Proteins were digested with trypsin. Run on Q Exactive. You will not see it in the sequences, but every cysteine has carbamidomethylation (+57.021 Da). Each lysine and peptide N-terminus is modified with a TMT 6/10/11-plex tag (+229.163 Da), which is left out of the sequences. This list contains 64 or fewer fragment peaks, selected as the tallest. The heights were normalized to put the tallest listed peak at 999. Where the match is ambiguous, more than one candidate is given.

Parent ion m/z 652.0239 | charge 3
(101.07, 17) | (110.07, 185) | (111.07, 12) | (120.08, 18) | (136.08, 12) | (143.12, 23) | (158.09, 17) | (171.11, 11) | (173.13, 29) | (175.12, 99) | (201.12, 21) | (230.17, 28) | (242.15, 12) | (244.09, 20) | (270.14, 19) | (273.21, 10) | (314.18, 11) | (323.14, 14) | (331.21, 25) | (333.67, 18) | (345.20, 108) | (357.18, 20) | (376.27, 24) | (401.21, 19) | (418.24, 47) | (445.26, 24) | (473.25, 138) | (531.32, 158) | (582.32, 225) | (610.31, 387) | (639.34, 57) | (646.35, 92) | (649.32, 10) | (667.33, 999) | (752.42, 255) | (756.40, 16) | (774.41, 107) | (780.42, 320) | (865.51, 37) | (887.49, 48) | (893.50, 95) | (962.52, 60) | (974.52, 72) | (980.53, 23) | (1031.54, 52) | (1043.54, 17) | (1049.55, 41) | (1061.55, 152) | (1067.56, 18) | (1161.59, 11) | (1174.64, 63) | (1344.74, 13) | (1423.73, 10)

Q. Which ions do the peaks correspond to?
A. 175.12 y1 +R | 331.21 y3 +GV | 418.24 y4 +S | 531.32 y5 +L | 646.35 y6 +D | 774.41 y7 +Q | 887.49 y8 +L | 974.52 y9 +S | 1061.55 y10 +S | 1174.64 y11 +L | 1344.74 y13 +GL | 345.20 b1 +D | 473.25 b2 +Q | 610.31 b3 +H | 667.33 b4 +G | 780.42 b5 +L | 893.50 b6 +L | 980.53 b7 +S | 1067.56 b8 +S | 1423.73 b11 +LQD | 158.09 y1-NH3 | 314.18 y3-NH3 | 401.21 y4-NH3 | 756.40 y7-H2O | 1043.54 y10-H2O | 649.32 b4-H2O | 962.52 b7-H2O | 1049.55 b8-H2O | 445.26 a2 | 582.32 a3 | 639.34 a4 | 752.42 a5 | 865.51 a6 | 143.12 internal GL-CO | 171.11 internal GL | 173.13 internal LS-CO | 201.12 internal LS | 242.15 internal LQ | 244.09 internal QD | 323.14 internal QHG | 357.18 internal LQD | 101.07 immonium Q | 110.07 immonium H | 230.17 whole tag | 111.07 immonium H 13C

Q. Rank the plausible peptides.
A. DQHGLLSSLQDLSGVR
Est. probability: 0.99

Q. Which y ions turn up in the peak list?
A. y1, y3, y4, y5, y6, y7, y8, y9, y10, y11 and y13.

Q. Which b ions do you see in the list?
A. b1, b2, b3, b4, b5, b6, b7, b8 and b11.